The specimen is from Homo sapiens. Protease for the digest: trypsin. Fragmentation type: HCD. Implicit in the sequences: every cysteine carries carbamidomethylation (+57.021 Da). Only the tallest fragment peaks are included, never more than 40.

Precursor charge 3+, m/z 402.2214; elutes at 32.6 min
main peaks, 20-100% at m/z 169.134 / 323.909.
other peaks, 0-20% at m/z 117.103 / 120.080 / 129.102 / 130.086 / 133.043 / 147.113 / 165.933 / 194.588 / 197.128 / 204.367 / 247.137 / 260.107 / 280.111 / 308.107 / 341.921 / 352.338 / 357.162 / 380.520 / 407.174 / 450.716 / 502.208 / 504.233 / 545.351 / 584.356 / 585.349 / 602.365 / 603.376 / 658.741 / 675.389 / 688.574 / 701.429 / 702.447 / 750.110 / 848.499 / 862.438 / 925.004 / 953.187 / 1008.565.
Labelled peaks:
147.113 → y1
545.351 → y4
602.365 → y5
701.429 → y6
848.499 → y7
197.128 → b2
357.162 → b3
504.233 → b4
129.102 → y1-H2O
130.086 → y1-NH3
584.356 → y5-H2O
169.134 → a2
407.174 → VCF internal
120.080 → immonium F
133.043 → immonium C(cam)
Assignment: PVCFVGRLEK
Confidence in the match: 99%
Elemental formula: C54H89N15O14S
Theoretical neutral mass: 1203.6434 Da
Explained intensity: 37%
Cleavages seen: 6 of 9
Species: Homo sapiens
Measured neutral mass: 1203.642 Da
Stretches of unproven order: P1-V2, R7-E9